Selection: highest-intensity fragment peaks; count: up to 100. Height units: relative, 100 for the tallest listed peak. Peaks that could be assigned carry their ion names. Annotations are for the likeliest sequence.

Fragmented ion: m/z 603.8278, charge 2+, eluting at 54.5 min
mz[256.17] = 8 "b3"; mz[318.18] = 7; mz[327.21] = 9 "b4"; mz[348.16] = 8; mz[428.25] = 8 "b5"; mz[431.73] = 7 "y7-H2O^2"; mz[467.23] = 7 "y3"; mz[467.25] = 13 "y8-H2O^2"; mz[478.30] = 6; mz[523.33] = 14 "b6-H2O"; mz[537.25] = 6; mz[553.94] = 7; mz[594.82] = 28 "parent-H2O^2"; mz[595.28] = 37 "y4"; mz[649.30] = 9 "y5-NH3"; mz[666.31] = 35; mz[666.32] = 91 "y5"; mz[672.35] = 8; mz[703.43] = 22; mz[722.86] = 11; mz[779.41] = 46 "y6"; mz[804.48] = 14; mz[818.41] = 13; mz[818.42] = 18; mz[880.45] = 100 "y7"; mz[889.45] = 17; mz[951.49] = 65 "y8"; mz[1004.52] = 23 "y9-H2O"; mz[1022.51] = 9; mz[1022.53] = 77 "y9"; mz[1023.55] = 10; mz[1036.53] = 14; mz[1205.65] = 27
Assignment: ALAATIAQYER
Confidence in the match: 99%
Alternatives: none
Modifications: none
Elemental formula: C53H87N15O17
Precursor error: +0.5 ppm
Cleavages seen: 7 of 10
Precursor neutral mass: 1205.641 Da
Stretches of unproven order: A1-L2, Y9-R11

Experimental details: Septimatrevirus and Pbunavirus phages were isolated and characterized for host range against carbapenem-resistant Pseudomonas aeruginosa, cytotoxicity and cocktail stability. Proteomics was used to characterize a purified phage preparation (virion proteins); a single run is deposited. Cleavage enzyme: trypsin. Which instrument? timsTOF HT.